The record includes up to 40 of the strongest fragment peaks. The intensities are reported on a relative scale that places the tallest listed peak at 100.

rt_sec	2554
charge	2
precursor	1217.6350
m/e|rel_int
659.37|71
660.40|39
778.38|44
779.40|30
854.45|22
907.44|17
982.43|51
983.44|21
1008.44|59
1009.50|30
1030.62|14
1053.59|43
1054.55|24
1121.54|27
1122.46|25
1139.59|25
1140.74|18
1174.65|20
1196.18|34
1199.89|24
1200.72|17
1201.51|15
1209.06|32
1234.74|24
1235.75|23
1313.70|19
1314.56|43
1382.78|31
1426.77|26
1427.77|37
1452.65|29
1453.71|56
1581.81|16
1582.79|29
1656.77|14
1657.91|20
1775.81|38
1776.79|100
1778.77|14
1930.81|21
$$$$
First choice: (tmt)-VGGTDGHEAFLLTEGSEEK(tmt)
Certainty: almost certain
Modifications: a TMT 6/10/11-plex tag on the N-terminus and a TMT 6/10/11-plex tag on K19
Chemical formula: C100[13C]8H170N24[15N]2O37
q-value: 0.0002
Protein match: Mitofusin-2 (Mfn2, Q80U63)
Location: 136-154
Fragment ions: 659.37: b5, 660.40: b5 isotope, 778.38: y5, 907.44: y6, 982.43: b8, 983.44: b8 isotope, 1008.44: y7, 1009.50: y7 isotope, 1053.59: y18++ or b9, 1121.54: y8, 1209.06: p-H2O++, 1234.74: y9, 1235.75: y9 isotope, 1313.70: b11, 1426.77: b12, 1452.65: y11, 1581.81: y12, 1656.77: b14, 1775.81: y14

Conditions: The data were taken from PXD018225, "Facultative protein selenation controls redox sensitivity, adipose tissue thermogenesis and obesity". The material is from Mus musculus. Protease for the digest: trypsin. Fragmentation by CID; spectra measured on LTQ Orbitrap Velos. Fragment m/z values are accurate only to about 0.5.